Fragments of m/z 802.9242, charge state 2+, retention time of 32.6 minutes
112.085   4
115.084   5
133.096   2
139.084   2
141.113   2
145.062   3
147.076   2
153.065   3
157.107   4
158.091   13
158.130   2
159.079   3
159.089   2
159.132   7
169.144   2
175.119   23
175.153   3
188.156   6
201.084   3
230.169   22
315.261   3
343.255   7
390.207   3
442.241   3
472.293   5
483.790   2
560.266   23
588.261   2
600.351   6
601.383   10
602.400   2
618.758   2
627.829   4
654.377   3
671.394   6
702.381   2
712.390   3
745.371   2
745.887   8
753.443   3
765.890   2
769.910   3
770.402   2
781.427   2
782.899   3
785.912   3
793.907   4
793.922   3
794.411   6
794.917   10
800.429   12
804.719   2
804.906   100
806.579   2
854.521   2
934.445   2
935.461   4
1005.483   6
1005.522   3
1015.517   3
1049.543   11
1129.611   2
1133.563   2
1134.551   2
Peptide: (+229.16)-LEQAEQSLSGASR (99%)
Mods: a TMT 6/10/11-plex tag on the N-terminus | Elemental formula: C63[13C]4H114N19[15N]O25 | Calculated mass: 1603.8369 Da | Precursor mass error: -1.9 ppm | Precursor neutral mass: 1603.834 Da | Order taken from the database: Q6-S7, L8-S9, G10-S12
Assigned peaks: 112.085 Imm-R-NH3 | 157.107 y1-H2O | 158.091 y1-NH3 | 175.119 y1 | 230.169 tag ion | 315.261 a1 | 343.255 b1 | 390.207 y4 | 472.293 b2 | 600.351 b3 | 654.377 b4-NH3 | 671.394 b4 | 793.922 p-H2O^2 | 794.411 p-NH3^2 | 794.917 p-NH3^2 isotope | 800.429 b5 | 934.445 y9 | 1005.483 y10 | 1015.517 b7 | 1133.563 y11

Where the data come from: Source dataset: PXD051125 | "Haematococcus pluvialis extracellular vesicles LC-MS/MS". Sample conditions: organism: Haematococcus pluvialis; material: extracellular vesicles from culture medium; treatment: high light (350 µmol/m2/s) and sodium acetate (45 mM) stress; extract: exosome protein extraction kit, tryptic peptides; method: TMT labelling, HPLC fractionation, LC-MS/MS. The protein sample was treated with trypsin for digestion.